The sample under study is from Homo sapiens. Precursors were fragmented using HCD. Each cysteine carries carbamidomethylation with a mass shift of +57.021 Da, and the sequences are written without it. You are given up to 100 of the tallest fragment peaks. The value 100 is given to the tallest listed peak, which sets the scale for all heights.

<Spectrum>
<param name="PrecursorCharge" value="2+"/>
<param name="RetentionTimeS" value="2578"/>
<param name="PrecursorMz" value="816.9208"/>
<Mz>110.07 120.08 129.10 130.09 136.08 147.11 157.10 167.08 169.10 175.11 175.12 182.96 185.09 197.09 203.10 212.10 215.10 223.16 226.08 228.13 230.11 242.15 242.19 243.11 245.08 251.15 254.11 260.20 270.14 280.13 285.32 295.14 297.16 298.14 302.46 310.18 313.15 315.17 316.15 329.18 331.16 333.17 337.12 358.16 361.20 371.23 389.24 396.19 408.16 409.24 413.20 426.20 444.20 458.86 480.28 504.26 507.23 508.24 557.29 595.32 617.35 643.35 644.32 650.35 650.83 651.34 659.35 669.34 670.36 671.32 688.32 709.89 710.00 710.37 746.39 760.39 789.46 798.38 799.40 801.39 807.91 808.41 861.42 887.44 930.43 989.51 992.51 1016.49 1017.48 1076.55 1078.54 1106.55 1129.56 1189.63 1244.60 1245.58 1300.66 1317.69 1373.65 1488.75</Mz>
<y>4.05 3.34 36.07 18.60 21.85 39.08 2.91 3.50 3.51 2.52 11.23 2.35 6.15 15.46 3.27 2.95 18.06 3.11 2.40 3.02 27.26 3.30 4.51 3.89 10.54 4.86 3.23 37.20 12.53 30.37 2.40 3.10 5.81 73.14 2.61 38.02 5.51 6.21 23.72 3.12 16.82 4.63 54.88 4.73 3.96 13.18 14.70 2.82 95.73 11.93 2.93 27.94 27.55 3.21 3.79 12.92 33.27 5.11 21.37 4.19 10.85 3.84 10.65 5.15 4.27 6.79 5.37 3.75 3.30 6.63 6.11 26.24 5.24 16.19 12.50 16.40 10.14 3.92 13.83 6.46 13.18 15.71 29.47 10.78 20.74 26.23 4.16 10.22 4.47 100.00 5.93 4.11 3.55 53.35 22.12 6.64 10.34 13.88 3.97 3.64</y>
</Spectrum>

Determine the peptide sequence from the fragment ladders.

The precursor sits at m/z 816.9208 with charge 2+, so the neutral mass is 1631.827 Da.

In the y series, reading runs from the C-terminus and begins at water plus a proton (19.018):
y1 147.11: +128.09 = K
y2 260.20: +113.09 = L/I
y3 389.24: +129.04 = E
y4 504.26: +115.02 = D
y5 617.35: +113.09 = L/I
y6 746.39: +129.04 = E
y7 861.42: +115.03 = D
y8 989.51: +128.09 = K
y9 1076.55: +87.04 = S
y10 1189.63: +113.08 = L/I
y11 1317.69: +128.06 = Q
From the last y ion to the intact peptide (MH+): 315.14 = a gap, left open

b series from the N-terminal end, starting value H+ (1.007):
b2 215.10: +214.09 = a gap that fits D + V (order open)
b3 316.15: +101.05 = T
b4 444.20: +128.05 = Q
b5 557.29: +113.09 = L/I
b6 644.32: +87.03 = S
b8 887.44: +243.12 = a gap that fits D + K, or G + W, or R + S (order open)
b9 1016.49: +129.05 = E
b10 1129.56: +113.07 = L/I
b11 1244.60: +115.04 = D
b12 1373.65: +129.05 = E
The gap from the last b ion to the whole peptide (MH+, less water) is 241.17, which corresponds to a gap that fits K + L/I (order open)

Sequence with mass gaps: [gap 214.09]TQLSKDELDELK. Mass does not tell L from I, so L stands for either.

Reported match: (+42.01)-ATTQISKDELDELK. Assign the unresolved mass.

The gap of 214.09 is (+42.01)-AT, calculated 214.095.
Calculated mass 1631.825 Da; observed 1631.827 Da.

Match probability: 99%
Peak assignments: 129.10 -> y1-H2O; 130.09 -> y1-NH3; 147.11 -> y1; 175.11 -> int TT-CO; 185.09 -> int TT-H2O; 197.09 -> b2-H2O; 203.10 -> int TT; 212.10 -> int TQ-H2O; 215.10 -> b2; 230.11 -> int TQ; 242.15 -> int QI; 242.19 -> y2-H2O; 245.08 -> int DE; 260.20 -> y2; 298.14 -> b3-H2O; 313.15 -> int TTQ-H2O; 316.15 -> b3; 329.18 -> int QIS; 331.16 -> int TTQ; 371.23 -> y3-H2O; 389.24 -> y3; 426.20 -> b4-H2O; 444.20 -> b4; 504.26 -> y4; 557.29 -> b5; 595.32 -> y10 2+; 617.35 -> y5; 644.32 -> b6; 650.35 -> y11-H2O 2+; 650.83 -> y11-NH3 2+; 651.34 -> y11-NH3 2+ isotope; 659.35 -> y11 2+; 746.39 -> y6; 760.39 -> y13 2+; 807.91 -> parent-H2O 2+; 808.41 -> parent-NH3 2+; 861.42 -> y7; 887.44 -> b8; 989.51 -> y8; 1016.49 -> b9; 1076.55 -> y9; 1129.56 -> b10; 1189.63 -> y10; 1244.60 -> b11; 1300.66 -> y11-NH3; 1317.69 -> y11; 1373.65 -> b12